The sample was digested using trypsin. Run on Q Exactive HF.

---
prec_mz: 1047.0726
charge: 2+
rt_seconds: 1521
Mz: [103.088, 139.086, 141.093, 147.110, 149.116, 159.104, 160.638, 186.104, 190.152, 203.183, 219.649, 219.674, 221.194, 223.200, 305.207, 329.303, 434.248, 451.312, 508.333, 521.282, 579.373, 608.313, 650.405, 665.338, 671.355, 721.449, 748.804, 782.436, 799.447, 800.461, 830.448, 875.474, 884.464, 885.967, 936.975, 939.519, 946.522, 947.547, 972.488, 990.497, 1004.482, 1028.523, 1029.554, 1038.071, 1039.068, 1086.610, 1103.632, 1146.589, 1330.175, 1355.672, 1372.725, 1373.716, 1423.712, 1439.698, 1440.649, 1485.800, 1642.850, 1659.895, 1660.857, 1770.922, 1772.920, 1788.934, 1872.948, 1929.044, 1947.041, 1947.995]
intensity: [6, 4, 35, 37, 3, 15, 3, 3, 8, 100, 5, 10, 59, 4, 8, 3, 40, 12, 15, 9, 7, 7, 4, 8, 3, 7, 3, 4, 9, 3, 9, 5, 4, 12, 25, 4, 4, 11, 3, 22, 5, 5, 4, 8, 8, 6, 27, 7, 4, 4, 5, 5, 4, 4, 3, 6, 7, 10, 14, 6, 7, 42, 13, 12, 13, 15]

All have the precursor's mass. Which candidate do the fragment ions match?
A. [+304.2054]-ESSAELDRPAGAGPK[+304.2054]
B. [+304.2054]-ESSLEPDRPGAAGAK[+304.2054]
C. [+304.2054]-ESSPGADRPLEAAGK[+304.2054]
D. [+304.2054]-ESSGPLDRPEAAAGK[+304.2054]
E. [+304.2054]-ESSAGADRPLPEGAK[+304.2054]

D, sequence [+304.2054]-ESSGPLDRPEAAAGK[+304.2054].

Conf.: very high
Fragment assignments: 434.248 [b1], 451.312 [y1], 508.333 [y2], 521.282 [b2], 579.373 [y3], 608.313 [b3], 650.405 [y4], 665.338 [b4], 721.449 [y5], 830.448 [y14^2], 875.474 [b6], 947.547 [y7], 972.488 [b7-H2O], 990.497 [b7], 1038.071 [p-H2O^2], 1086.610 [y8-NH3], 1103.632 [y8], 1146.589 [b8], 1355.672 [b10-NH3], 1372.725 [b10], 1485.800 [y12], 1642.850 [b14], 1659.895 [y14]